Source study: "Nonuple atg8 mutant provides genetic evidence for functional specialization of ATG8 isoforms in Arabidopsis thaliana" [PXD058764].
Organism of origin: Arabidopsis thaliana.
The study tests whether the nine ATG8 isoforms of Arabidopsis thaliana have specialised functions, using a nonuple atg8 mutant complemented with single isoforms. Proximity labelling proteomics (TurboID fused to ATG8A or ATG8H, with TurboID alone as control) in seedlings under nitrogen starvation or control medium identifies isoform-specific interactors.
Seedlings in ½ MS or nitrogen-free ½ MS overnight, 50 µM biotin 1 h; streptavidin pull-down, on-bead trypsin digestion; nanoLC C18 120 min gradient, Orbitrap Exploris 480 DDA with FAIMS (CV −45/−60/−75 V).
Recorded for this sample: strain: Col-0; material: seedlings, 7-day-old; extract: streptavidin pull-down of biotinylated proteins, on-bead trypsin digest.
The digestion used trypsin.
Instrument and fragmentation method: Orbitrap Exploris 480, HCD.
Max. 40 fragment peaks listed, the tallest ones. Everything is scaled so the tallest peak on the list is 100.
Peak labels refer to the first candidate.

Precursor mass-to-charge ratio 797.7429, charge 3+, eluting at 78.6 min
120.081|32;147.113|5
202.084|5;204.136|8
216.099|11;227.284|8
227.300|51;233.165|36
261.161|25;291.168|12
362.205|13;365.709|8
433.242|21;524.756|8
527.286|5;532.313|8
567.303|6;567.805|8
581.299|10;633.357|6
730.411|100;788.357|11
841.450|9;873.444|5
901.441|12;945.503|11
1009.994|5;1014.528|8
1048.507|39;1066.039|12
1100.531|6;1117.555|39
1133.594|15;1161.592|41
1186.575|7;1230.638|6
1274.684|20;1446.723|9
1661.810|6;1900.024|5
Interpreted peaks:
y1 +K: 147.113
y2 +G: 204.136
y3 +S: 291.168
y4 +A: 362.205
y5 +A: 433.242
y6 +V: 532.313
y7 +T: 633.357
y8 +P: 730.411
y8++: 365.709
y10 +SQ: 945.503
y12 +GD: 1117.555
y13 +L: 1230.638
y21++: 1066.039
b2 +FL: 261.161
b9: 1048.507
b9++: 524.756
b10 +L: 1161.592
b10++: 581.299
b11 +L: 1274.684
b13 +GD: 1446.723
b15 +SQ: 1661.810
y9-NH3: 841.450
y12-NH3: 1100.531
a2: 233.165
a10: 1133.594
SN internal: 202.084
SQ internal: 216.099
PTVAAS internal: 527.286
immonium F: 120.081
Peptide call: FLLSDRDSNLLGDSQPTVAASGK
Certainty: secure
Mods: none; Elemental formula: C102H167N29O37; Precursor error: -0.4 ppm; Explained intensity: 80%; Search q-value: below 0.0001; Stretches of unproven order: F1-L2, L3-N9, G12-D13, S14-Q15